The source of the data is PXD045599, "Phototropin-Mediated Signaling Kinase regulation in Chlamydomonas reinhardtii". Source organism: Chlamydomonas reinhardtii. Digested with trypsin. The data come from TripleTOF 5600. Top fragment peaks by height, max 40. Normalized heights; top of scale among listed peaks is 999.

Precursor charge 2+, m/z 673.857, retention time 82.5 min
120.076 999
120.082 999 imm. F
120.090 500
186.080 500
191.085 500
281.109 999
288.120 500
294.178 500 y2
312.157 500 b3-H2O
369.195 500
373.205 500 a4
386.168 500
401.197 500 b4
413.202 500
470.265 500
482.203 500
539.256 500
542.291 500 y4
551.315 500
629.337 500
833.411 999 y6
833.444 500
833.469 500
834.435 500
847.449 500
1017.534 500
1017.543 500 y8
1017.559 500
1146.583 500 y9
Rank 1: LSEALYQTFFK
Confidence in the match: very strong
Other contenders: none found
Chemical formula: C65H95N13O18
Theoretical neutral mass: 1345.6918 Da
Bond coverage: 6 of 10
Observed mass: 1345.699 Da
Residues the ladder does not order: L1-S2, Y6-Q7, T8-F9, F10-K11